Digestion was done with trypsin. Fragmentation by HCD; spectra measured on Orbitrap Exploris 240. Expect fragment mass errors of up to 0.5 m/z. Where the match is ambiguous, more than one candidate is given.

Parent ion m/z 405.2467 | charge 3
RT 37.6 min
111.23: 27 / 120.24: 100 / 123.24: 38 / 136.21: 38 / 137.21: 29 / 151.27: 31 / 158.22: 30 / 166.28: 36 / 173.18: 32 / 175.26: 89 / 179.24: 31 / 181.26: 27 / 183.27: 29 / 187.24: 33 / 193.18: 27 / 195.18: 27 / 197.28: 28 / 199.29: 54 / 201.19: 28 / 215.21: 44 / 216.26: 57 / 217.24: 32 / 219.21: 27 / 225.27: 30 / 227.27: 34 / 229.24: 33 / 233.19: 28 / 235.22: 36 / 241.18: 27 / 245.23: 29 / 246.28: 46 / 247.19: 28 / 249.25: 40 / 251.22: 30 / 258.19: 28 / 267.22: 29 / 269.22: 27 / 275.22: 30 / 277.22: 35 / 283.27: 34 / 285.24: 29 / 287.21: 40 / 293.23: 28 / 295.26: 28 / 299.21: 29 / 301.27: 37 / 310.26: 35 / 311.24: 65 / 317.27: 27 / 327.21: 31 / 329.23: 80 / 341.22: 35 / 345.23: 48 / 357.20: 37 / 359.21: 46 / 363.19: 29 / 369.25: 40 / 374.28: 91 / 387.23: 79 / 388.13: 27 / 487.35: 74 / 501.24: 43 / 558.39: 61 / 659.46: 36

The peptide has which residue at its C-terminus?
Residue: arginine (R).

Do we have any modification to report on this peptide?
No, none.

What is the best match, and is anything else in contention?
NTLLITALQAR
Probability correct: 99%
Other candidates: n/a

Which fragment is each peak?
y1: 175.26
b2: 216.26
y2: 246.28
b5-H2O 2+: 269.22
a3: 301.27
b3: 329.23
y3: 374.28
y4: 487.35
y5: 558.39
y6: 659.46

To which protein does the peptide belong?
Dolichyl-diphosphooligosaccharide--protein glycosyltransferase 48 kDa subunit (552051, A0A7M7IM62), residues 216 to 226.

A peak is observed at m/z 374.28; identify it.
For m/z 374.28, the assignment is y3: the last 3 residues (QAR), charge 1+.